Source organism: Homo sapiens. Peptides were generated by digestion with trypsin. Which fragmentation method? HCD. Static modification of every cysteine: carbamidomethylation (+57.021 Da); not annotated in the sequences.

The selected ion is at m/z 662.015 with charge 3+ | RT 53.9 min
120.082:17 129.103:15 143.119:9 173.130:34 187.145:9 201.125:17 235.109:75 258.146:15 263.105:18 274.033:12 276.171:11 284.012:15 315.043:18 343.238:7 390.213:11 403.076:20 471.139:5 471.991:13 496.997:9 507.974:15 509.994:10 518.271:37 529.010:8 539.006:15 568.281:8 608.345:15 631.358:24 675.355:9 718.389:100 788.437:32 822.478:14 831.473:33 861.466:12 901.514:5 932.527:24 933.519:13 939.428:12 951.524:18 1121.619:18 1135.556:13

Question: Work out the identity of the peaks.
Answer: {"y_2": 276.171, "y_3": 390.213, "y_4": 518.271, "y_5": 631.358, "y_6": 718.389, "y_7": 831.473, "y_8": 932.527, "y_15++": 861.466, "b_2": 263.105, "b_8": 939.428, "b_10-H2O": 1135.556, "b_10-H2O++": 568.281, "a_2": 235.109, "int. IS-CO": 173.130, "int. IS": 201.125, "imm F": 120.082}

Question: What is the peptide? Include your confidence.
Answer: DFGDFKTQLTISIQNTR [very high]